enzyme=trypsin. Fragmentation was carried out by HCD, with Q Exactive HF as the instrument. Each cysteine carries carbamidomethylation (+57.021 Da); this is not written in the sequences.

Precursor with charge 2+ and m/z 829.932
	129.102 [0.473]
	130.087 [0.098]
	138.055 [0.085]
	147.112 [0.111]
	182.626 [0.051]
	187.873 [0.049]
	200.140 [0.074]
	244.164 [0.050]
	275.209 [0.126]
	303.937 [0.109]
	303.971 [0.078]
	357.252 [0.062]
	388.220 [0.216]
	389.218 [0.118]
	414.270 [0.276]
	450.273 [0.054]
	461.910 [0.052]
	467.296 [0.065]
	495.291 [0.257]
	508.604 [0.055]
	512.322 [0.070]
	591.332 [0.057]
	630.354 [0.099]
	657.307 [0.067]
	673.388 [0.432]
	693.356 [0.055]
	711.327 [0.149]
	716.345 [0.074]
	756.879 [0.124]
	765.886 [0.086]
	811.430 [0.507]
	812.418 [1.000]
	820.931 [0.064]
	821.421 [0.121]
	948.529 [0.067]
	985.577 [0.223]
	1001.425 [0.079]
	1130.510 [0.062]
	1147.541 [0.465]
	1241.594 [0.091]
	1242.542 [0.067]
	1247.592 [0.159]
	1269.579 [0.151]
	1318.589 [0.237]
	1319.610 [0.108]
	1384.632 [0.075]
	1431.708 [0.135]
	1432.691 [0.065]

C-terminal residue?
Lysine (K)

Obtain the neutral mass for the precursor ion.
The neutral mass is 1657.849 Da, from (m/z − 1.00728) × 2.

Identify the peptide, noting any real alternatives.
KVLGNPSNEEMNAKK (confidence 99%)

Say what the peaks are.
147.11 y1, 275.21 y2, 591.33 y5, 1147.54 y10, 1318.59 y12, 1431.71 y13, 716.35 y13++, 765.89 y14++, 512.32 b5, 657.31 b12++, 1384.63 b13, 756.88 b14++, 129.10 y1-H2O, 130.09 y1-NH3, 1130.51 y10-NH3, 495.29 b5-NH3, 820.93 precursor-H2O++, 821.42 precursor-NH3++

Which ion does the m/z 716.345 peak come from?
The ion observed at m/z 716.345 is y13++. It represents the last 13 residues (LGNPSNEEMNAKK), charge 2+.

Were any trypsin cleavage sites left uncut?
Cleavage did not occur after K1 and K14; the total is 2.

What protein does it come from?
Myosin light chain 1/3, skeletal muscle isoform (Myl1, P05977), residues 87 to 101.

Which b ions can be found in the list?
b5, b12, b13 and b14.